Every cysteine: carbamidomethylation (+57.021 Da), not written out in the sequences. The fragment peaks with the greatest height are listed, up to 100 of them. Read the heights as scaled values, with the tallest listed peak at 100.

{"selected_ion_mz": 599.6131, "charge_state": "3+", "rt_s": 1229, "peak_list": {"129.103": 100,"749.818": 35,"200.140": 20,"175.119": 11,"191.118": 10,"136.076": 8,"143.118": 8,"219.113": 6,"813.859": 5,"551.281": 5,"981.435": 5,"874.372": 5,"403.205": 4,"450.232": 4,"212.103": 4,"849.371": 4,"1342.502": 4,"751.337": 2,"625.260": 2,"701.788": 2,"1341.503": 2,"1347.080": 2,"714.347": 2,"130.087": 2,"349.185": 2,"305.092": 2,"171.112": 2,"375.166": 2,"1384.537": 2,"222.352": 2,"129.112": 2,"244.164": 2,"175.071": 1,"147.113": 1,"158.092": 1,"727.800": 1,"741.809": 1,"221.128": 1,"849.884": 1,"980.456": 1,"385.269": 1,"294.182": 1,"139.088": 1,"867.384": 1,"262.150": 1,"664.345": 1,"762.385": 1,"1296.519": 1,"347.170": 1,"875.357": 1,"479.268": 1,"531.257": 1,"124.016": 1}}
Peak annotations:
| m/z | ion |
|---|---|
| 175.119 | y1 +R |
| 262.150 | y2 +S |
| 349.185 | y3 +S |
| 450.232 | y4 +T |
| 551.281 | y5 +T |
| 714.347 | y6 +Y |
| 874.372 | y7 +C |
| 749.818 | y13^2+ |
| 813.859 | y14^2+ +K |
| 849.371 | y15^2+ +A |
| 171.112 | b2 +VA |
| 158.092 | y1-17 |
| 1384.537 | y12-17 |
| 143.118 | a2 |
| 212.103 | internal-PGG |
| 375.166 | internal-PGGY |
| 625.260 | internal-PGGYVE(na) |
| 129.112 | imm(R) |
| 136.076 | imm(Y) |
What it could be:
1. VAKPGGYVECYTTSSR plus a sodium ion in place of a proton (+21.982 Da), site not determined | 0.90

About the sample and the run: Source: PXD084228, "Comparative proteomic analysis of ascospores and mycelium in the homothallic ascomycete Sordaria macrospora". The sample is from Sordaria macrospora. Recorded for this sample: genotype: wild type; medium: SWG medium. Digestion was done with trypsin. Spectra were recorded on Q Exactive HF using HCD fragmentation.